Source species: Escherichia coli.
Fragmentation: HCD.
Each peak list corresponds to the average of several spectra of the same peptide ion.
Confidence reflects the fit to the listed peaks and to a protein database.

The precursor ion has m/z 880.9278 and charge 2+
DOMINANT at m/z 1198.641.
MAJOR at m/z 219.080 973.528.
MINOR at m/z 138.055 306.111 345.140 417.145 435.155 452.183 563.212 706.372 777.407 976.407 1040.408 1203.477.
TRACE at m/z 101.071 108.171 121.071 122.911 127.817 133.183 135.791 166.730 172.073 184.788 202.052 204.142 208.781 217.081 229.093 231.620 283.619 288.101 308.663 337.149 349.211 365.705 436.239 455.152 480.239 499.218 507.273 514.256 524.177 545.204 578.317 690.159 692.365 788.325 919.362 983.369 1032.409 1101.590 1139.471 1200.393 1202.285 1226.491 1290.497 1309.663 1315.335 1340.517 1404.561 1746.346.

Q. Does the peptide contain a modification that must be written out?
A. Yes, specifically oxidation on M2.

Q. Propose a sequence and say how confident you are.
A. AM[Oxidation]SEQPQPVAGAAASTTK, confident, 99%

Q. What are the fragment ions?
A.
y3 349.21
y4 436.24
y5 507.27
y6 578.32
y8 706.37
y9 777.41
y11 973.53
y12 1101.59
y13 1198.64
b2 219.08
b3 306.11
b4 435.16
b5 563.21
b7 788.33
y14-NH3 1309.66
b3-H2O 288.10
b4-H2O 417.15
b5-CH4SO 499.22
b5-H2O 545.20
int(SE) 217.08
int(SEQ) 345.14
immonium Q 101.07

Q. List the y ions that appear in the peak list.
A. y3, y4, y5, y6, y8, y9, y11, y12 and y13.

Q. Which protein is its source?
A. Fosmidomycin resistance protein (fsr, P52067), residues 2 to 19.

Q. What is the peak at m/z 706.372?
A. Peak at m/z 706.372, assigned y8: the last 8 residues (GAAASTTK), charge 1+.